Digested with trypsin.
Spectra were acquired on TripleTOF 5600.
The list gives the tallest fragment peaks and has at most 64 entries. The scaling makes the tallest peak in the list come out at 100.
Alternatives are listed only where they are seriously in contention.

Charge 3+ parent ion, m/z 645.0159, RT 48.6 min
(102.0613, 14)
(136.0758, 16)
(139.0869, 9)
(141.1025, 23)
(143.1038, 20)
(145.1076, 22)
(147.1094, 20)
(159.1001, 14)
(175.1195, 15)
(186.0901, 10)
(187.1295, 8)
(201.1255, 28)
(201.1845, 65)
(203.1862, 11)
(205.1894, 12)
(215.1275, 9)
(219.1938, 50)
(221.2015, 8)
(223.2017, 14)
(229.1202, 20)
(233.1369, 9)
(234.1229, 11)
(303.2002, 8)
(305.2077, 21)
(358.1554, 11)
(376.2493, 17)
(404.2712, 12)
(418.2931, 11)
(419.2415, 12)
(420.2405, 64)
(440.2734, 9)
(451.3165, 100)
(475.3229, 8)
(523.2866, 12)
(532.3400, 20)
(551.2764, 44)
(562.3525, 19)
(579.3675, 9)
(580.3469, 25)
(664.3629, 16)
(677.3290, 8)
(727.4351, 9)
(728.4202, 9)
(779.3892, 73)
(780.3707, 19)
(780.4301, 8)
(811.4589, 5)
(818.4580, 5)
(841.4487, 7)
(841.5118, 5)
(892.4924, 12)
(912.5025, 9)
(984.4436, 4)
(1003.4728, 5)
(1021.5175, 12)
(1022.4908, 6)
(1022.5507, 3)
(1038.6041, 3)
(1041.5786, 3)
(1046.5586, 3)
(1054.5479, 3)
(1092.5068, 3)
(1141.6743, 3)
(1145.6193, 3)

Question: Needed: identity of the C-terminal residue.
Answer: K = lysine.

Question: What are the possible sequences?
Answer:
1. (itraq8)-DMIDLEANFEK(itraq8), 90%

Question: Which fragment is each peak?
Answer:
420.2405 → b1
451.3165 → y1
523.2866 → a2
551.2764 → b2
562.3525 → y2-H2O
664.3629 → b3
727.4351 → y3
779.3892 → b4
892.4924 → b5
912.5025 → y5
1021.5175 → b6

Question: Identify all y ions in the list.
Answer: y1, y3 and y5.

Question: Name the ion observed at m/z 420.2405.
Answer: What appears at m/z 420.2405 is b1, namely the first residue (D), charge 1+.